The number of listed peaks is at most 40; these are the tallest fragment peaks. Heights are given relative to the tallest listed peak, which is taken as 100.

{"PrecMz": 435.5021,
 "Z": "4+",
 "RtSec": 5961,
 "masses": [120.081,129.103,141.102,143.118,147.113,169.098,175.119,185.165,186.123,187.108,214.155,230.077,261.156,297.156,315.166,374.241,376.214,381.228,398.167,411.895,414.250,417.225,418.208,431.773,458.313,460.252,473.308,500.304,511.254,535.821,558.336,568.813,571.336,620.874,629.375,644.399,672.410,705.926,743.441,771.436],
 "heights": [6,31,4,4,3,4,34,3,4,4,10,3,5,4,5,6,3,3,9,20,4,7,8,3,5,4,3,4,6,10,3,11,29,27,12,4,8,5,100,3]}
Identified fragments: 175.119 y1, 431.773 y7++, 500.304 y8++, 535.821 y9++, 571.336 y10++, 381.228 y10+++, 620.874 y11++, 414.250 y11+++, 705.926 y13++, 129.103 a1, 186.123 a2, 230.077 internal GDG
Likeliest peptide: [Carbamidomethyl]-VGDGLVAAHIIARPHR - very low
Measured neutral mass: 1737.979 Da

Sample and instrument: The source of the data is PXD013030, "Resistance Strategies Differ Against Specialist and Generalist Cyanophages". Conditions of this sample: organism: Synechococcus; treatment: cyanophage infection. Proteins were subjected to digestion with trypsin. Mass spectrometer: Q Exactive. Fragmentation method: HCD.